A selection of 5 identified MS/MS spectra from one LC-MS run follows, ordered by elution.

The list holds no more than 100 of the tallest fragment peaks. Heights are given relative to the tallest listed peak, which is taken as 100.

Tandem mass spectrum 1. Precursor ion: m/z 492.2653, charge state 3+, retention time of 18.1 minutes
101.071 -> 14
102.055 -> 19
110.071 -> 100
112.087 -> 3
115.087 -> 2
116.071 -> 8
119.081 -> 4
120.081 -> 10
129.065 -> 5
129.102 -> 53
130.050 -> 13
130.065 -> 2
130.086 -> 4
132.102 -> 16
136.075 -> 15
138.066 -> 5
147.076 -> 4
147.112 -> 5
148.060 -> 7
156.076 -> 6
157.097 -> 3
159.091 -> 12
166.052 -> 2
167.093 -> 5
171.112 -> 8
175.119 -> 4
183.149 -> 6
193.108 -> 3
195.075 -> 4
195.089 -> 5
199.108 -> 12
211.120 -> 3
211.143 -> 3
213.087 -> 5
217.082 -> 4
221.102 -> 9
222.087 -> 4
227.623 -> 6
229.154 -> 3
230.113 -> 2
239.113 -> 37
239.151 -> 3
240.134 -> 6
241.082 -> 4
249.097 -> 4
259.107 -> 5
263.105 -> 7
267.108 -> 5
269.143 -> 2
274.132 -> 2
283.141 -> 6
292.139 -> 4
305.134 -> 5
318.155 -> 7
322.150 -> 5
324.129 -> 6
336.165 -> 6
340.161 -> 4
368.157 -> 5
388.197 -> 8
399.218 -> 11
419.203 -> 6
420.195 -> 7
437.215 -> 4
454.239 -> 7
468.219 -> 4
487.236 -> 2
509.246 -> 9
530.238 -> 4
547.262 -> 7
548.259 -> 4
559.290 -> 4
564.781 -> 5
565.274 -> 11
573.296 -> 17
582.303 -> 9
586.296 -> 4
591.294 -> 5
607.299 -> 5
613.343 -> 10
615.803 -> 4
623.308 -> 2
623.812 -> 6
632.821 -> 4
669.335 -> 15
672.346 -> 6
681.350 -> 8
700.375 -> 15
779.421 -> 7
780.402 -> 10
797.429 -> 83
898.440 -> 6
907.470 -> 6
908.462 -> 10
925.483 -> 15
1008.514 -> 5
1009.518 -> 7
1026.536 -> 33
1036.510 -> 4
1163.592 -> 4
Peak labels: 101.071 [immonium Q] | 110.071 [immonium H] | 112.087 [immonium R-NH3] | 120.081 [immonium F] | 129.102 [y_1-H2O] | 130.086 [y_1-NH3] | 136.075 [immonium Y] | 147.112 [y_1] | 171.112 [internal-PT-CO] | 183.149 [a_2] | 199.108 [internal-PT] | 211.120 [internal-TH-CO] | 211.143 [b_2] | 221.102 [internal-TH-H2O] | 230.113 [internal-TQ] | 239.113 [internal-TH] | 318.155 [internal-PTH-H2O] | 322.150 [internal-THT-H2O] | 336.165 [internal-PTH] | 340.161 [internal-THT] | 399.218 [y_6^2] | 437.215 [internal-PTHT] | 454.239 [y_7-H2O^2] | 468.219 [internal-THTQ] | 565.274 [internal-PTHTQ] | 573.296 [y_9-H2O^2] | 582.303 [y_9^2] | 613.343 [y_4] | 623.812 [y_10-H2O^2] | 632.821 [y_10^2] | 672.346 [y_11-H2O^2] | 681.350 [y_11^2] | 700.375 [y_5] | 779.421 [y_6-H2O] | 780.402 [y_6-NH3] | 797.429 [y_6] | 907.470 [y_7-H2O] | 908.462 [y_7-NH3] | 925.483 [y_7] | 1008.514 [y_8-H2O] | 1026.536 [y_8] | 1163.592 [y_9]
Plausible peptides:
#1 IPTHTQPSYRFK: 0.99
Calculated mass: 1473.7728 Da
Stretches of unproven order: Y9-F11

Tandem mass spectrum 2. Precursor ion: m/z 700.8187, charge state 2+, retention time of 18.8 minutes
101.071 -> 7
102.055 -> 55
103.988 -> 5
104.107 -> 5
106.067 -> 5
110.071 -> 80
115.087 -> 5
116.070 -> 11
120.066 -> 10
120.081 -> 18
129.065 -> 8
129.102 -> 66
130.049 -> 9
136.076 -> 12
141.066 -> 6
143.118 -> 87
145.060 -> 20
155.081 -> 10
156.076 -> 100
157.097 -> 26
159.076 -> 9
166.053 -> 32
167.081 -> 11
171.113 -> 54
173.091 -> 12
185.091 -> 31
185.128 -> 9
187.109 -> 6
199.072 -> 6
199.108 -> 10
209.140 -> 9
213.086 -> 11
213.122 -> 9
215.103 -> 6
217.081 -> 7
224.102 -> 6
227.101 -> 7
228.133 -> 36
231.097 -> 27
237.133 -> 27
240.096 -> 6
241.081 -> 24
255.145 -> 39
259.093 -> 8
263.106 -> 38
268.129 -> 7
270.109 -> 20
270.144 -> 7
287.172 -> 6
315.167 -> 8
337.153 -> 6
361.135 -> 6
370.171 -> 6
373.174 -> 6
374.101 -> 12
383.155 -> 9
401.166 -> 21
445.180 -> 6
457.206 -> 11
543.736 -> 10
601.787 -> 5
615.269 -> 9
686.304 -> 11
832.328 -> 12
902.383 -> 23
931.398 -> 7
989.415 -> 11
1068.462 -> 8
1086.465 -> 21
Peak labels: 110.071 [immonium H] | 141.066 [internal-AS-H2O] | 143.118 [a_2] | 145.060 [internal-GS] | 156.076 [y_1] | 157.097 [internal-SP-CO] | 159.076 [internal-AS] | 167.081 [internal-SP-H2O] | 171.113 [b_2] | 185.091 [internal-SP] | 187.109 [internal-DV-CO] | 199.072 [internal-TD-H2O] | 215.103 [internal-DV] | 217.081 [internal-TD] | 228.133 [b_3] | 237.133 [y_2-H2O] | 255.145 [y_2] | 287.172 [a_4] | 315.167 [b_4] | 361.135 [internal-SASD] | 370.171 [y_3] | 401.166 [y_8^2] | 457.206 [y_4] | 543.736 [y_11^2] | 615.269 [y_6] | 686.304 [y_7] | 902.383 [y_9] | 989.415 [y_10] | 1068.462 [y_11-H2O] | 1086.465 [y_11]
Plausible peptides:
#1 GIGSPSTDASASDVH: 0.99
Calculated mass: 1399.6216 Da
Protein: Sorting nexin-17 (SNX17, Q15036)
Taxon: Homo sapiens
Stretches of unproven order: G1-I2, S10-A11

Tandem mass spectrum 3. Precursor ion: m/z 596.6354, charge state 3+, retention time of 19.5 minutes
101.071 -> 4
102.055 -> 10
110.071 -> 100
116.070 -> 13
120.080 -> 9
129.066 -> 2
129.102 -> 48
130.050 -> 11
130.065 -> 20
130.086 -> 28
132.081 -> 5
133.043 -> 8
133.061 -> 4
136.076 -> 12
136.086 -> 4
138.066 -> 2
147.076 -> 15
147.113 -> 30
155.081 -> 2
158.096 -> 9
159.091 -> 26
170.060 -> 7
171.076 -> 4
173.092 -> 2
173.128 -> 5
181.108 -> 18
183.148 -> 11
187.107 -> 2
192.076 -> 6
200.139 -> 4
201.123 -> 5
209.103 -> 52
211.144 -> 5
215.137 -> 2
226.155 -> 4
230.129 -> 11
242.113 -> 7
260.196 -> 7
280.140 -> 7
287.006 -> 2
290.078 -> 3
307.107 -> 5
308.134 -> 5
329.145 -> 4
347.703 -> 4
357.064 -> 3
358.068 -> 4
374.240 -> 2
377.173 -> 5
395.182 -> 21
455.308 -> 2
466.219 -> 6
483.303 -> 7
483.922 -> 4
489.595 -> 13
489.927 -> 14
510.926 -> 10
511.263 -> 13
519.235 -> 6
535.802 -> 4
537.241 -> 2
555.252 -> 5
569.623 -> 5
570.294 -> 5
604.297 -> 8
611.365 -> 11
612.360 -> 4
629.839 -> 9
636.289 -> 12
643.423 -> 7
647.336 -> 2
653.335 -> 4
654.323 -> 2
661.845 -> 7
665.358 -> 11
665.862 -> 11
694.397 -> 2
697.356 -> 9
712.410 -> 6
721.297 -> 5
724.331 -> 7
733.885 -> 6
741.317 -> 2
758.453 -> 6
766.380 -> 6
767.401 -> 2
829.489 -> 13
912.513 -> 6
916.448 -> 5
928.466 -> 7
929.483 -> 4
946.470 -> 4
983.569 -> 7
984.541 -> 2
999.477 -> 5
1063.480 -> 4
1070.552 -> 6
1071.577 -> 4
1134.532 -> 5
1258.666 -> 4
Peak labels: 110.071 [immonium H] | 129.102 [y_1-H2O] | 130.086 [y_1-NH3] | 147.113 [y_1] | 159.091 [immonium W] | 230.129 [a_2] | 260.196 [y_2] | 280.140 [internal-AHA] | 374.240 [y_3] | 377.173 [b_3-H2O] | 395.182 [b_3] | 466.219 [b_4] | 510.926 [y_14^3] | 511.263 [y_14^3+i] | 629.839 [y_12-CH4SO^2] | 636.289 [b_6-H2O] | 643.423 [y_5] | 661.845 [y_12^2] | 665.358 [y_13-CH4SO^2] | 665.862 [y_13-CH4SO^2+i] | 697.356 [y_13^2] | 758.453 [y_6] | 829.489 [y_7] | 983.569 [y_9-CH4SO] | 1258.666 [y_12-CH4SO]
Plausible peptides:
#1 WAHASTSAM[+15.9949]ADRINIK: 0.99
Calculated mass: 1786.8785 Da
Protein: Cathepsin Z (CTSZ, Q9UBR2)
Taxon: Homo sapiens
Stretches of unproven order: W1-A2, S5-M9, R12-I13

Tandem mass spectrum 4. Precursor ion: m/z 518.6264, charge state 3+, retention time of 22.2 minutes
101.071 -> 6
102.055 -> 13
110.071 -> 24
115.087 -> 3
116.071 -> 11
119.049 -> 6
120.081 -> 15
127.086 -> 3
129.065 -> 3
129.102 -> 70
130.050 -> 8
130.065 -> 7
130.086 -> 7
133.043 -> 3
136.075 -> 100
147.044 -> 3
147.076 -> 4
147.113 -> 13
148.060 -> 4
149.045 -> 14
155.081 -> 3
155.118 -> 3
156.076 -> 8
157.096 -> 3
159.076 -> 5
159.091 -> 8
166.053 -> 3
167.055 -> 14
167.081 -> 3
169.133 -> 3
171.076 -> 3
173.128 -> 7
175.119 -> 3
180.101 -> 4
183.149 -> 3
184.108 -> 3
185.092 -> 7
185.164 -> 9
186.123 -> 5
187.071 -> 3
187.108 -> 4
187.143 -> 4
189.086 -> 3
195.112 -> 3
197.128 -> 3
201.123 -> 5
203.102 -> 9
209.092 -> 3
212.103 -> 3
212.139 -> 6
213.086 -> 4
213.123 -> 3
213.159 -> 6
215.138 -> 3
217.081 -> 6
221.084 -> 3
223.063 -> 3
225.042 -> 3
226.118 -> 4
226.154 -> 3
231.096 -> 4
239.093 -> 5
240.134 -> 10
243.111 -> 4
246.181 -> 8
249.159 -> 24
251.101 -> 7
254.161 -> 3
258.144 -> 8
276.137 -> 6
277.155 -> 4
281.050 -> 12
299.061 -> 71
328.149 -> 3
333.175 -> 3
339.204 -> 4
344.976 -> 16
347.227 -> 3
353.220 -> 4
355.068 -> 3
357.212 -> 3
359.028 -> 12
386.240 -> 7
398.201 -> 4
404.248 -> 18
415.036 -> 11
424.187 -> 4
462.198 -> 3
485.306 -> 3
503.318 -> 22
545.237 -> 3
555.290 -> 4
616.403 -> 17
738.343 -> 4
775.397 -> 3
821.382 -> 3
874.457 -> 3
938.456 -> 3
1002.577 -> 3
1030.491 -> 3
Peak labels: 129.102 [y_1-H2O] | 130.086 [y_1-NH3] | 136.075 [immonium Y] | 147.113 [y_1] | 240.134 [internal-VGT-H2O] | 246.181 [y_2] | 249.159 [a_2] | 258.144 [internal-VGT] | 277.155 [b_2] | 347.227 [y_3] | 357.212 [internal-VGTV] | 386.240 [y_4-H2O] | 404.248 [y_4] | 424.187 [b_3] | 462.198 [internal-M[+15.9949]KAD] | 485.306 [y_5-H2O] | 503.318 [y_5] | 616.403 [y_6] | 738.343 [b_6] | 775.397 [b_7-CH4SO] | 821.382 [b_7-H2O] | 874.457 [b_8-CH4SO] | 938.456 [b_8] | 1002.577 [y_10]
Plausible peptides:
#1 YIM[+15.9949]KADTVIVGTVK: 0.99
Calculated mass: 1552.8535 Da
Protein: Tumor necrosis factor receptor superfamily member 8 (TNFRSF8, P28908)
Taxon: Homo sapiens
Stretches of unproven order: Y1-I2, A5-D6, T7-V8

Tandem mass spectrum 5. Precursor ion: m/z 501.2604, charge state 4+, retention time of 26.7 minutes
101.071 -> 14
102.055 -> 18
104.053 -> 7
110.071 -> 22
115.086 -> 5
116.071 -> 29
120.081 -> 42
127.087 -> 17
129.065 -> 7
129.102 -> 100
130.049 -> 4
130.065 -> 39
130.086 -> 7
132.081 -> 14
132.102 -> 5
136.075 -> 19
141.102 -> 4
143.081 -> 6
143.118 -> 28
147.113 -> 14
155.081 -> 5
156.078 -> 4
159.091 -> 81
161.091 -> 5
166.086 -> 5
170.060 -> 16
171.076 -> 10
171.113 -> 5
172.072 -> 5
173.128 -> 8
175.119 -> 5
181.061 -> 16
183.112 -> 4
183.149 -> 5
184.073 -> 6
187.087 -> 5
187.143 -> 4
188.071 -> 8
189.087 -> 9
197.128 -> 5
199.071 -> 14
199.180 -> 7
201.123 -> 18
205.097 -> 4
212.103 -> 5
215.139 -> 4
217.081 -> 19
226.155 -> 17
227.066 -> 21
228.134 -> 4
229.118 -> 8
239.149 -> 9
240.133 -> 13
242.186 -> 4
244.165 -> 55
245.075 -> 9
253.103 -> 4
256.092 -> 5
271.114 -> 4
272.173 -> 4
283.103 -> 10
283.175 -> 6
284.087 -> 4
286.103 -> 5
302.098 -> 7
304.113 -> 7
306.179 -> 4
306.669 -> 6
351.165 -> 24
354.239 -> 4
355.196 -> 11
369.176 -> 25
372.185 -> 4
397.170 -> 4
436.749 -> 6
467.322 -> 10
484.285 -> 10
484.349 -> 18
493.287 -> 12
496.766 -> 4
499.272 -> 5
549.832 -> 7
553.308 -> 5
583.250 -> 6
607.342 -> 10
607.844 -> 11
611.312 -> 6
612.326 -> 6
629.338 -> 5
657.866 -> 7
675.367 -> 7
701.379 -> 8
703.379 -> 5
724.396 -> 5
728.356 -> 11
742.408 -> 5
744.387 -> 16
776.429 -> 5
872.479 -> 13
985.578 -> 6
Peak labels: 101.071 [immonium Q] | 102.055 [a_1] | 129.102 [y_1-H2O] | 130.086 [y_1-NH3] | 147.113 [y_1] | 159.091 [immonium W] | 217.081 [a_2] | 226.155 [y_2-H2O] | 227.066 [b_2-H2O] | 244.165 [y_2] | 245.075 [b_2] | 284.087 [b_3-H2O] | 286.103 [internal-STD-H2O] | 302.098 [b_3] | 304.113 [internal-STD] | 306.179 [y_5-H2O^2] | 306.669 [y_5-NH3^2] | 355.196 [y_3-H2O] | 372.185 [internal-KDQ] | 397.170 [b_4-H2O] | 436.749 [y_7^2] | 493.287 [y_8^2] | 549.832 [y_9^2] | 583.250 [b_5-H2O] | 607.342 [y_10^2] | 607.844 [y_10^2+i] | 657.866 [y_11^2] | 701.379 [y_12^2] | 744.387 [y_6] | 872.479 [y_7]
Plausible peptides:
#1 EDGIWSTDILKDQKEPK: 0.99
Calculated mass: 2001.0055 Da
Protein: Interleukin-12 subunit beta (IL12B, P29460)
Taxon: Homo sapiens
Stretches of unproven order: E1-D2, I4-W5, D12-E15

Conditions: The origin of the sample is Homo sapiens. The study asks why the celiac disease associated HLA-DQ variants DQ2.5, DQ2.2 and DQ7.5 carry different disease risks by comparing the self-peptides they present. HLA-DQ molecules were affinity purified from nine EBV-transformed B-lymphoblastoid cell lines, three per DQ type, and the bound peptides were eluted. Each cell line had two biological experiments, each run in triplicate by LC-MS/MS, for label-free relative quantification and binding motif analysis. HLA-DQ was affinity purified with anti-DQ antibody SPV-L3, and peptides were acid eluted and desalted on C18 tips. Analysis used nano-LC on a PepMap C18 15 cm column with a 45 min gradient, Q Exactive data-dependent MS/MS, and MaxQuant label-free quantification. Recorded for this sample: strain: EBV-transformed B-lymphoblastoid cell line; material: cells; medium: RPMI with 10% fetal calf serum; extract: HLA-DQ bound peptides, anti-DQ affinity purification and acid elution; method: nano-LC C18, Q Exactive data-dependent acquisition, positive mode. The fragments were produced by HCD.